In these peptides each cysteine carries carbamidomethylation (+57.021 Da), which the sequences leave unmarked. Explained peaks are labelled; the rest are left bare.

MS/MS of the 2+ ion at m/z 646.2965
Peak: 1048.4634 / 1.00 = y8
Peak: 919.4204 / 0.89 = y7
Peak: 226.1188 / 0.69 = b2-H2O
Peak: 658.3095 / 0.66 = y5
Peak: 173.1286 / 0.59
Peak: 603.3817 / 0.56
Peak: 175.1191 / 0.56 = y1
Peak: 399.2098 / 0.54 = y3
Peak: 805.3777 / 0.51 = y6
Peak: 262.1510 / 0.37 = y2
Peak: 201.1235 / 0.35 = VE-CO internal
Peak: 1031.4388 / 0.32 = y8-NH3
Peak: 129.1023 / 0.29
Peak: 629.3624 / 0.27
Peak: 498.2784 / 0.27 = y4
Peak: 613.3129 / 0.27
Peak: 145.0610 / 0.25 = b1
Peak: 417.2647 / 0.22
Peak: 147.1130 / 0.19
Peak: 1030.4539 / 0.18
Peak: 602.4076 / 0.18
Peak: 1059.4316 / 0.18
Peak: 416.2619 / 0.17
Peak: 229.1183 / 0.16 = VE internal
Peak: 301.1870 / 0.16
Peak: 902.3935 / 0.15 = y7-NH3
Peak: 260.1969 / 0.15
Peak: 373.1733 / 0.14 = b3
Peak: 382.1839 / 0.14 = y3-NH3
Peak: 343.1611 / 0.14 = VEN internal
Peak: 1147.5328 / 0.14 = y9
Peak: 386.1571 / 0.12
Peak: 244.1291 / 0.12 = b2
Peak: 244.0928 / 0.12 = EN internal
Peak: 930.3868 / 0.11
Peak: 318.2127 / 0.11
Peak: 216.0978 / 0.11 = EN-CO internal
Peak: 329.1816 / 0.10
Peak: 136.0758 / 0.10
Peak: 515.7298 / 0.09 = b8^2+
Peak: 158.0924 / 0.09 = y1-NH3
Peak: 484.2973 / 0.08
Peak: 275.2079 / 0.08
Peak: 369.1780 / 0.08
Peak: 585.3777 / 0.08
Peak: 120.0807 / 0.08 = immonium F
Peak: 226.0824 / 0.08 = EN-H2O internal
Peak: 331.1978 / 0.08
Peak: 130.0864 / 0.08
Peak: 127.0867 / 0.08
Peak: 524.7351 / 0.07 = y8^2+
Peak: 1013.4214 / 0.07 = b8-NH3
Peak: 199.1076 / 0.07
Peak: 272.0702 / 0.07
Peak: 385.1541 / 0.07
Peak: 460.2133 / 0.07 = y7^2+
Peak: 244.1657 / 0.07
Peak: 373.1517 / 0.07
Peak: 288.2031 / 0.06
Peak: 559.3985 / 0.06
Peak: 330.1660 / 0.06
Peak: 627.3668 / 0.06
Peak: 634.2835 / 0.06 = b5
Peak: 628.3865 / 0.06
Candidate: (carb)-TVENFCVHSR
Estimated confidence: almost certain
Molecular formula: C53H82N18O18S
Theoretical neutral mass: 1290.5775 Da
Backbone bonds with an ion: 9 of 9
Source protein: Peptidylprolyl isomerase domain and WD repeat-containing protein 1 (PPWD1, Q96BP3)
Position in protein: 515-524
Species: Homo sapiens
Measured neutral mass: 1290.578 Da

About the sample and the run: The sample was sourced from Homo sapiens. Experimental condition: clinical group: histologically normal; time: adult; material: CD4+ T cells; extract: basic reversed-phase peptide fractionation; method: basic reversed-phase fractionation, LTQ Orbitrap Elite; fraction: 15. The digest was prepared with trypsin. Ion dissociation was performed by HCD.